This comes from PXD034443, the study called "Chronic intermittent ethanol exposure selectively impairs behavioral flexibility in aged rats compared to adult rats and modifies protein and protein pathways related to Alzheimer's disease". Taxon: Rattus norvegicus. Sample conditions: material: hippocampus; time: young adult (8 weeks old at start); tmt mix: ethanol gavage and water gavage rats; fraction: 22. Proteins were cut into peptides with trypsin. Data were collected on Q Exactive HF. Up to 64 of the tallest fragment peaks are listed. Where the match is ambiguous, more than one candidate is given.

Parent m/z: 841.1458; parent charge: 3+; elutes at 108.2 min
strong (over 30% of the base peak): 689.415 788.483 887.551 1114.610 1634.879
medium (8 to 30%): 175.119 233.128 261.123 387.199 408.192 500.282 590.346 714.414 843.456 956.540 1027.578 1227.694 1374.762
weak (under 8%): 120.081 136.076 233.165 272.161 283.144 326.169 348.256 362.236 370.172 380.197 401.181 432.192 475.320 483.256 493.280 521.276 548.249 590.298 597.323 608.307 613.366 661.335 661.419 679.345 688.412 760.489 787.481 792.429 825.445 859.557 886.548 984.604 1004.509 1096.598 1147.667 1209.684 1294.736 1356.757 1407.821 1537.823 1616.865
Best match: [TMTpro]-GIDVVVPYFISALETILPDR (99%)
Monoisotopic mass: 2520.4164 Da; Precursor mass error: -0.3 ppm; Precursor neutral mass: 2520.416 Da; Order not fixed by the main ion series: P18-D19
Peak labels: y1 = 175.119, y3 = 387.199, y4 = 500.282, y5 = 613.366, y6 = 714.414, y7 = 843.456, y8 = 956.540, y9 = 1027.578, y10 = 1114.610, y11 = 1227.694, y12 = 1374.762, y13 = 1537.823, y14 = 1634.879, b1 = 362.236, b2 = 475.320, b3 = 590.346, b4 = 689.415, b5 = 788.483, b6 = 887.551, b7 = 984.604, b8 = 1147.667, b9 = 1294.736, b10 = 1407.821, y3-NH3 = 370.172, y4-NH3 = 483.256, y7-H2O = 825.445, y10-H2O = 1096.598, y11-H2O = 1209.684, y12-H2O = 1356.757, y14-H2O = 1616.865, a4 = 661.419, a5 = 760.489, a6 = 859.557, int(PY-CO) = 233.128, int(PY) = 261.123, int(ISA) = 272.161, int(LPD) = 326.169, int(PYF) = 408.192, int(PYFI) = 521.276, int(PYFIS) = 608.307, int(PYFISA) = 679.345, imm F = 120.081, imm Y = 136.076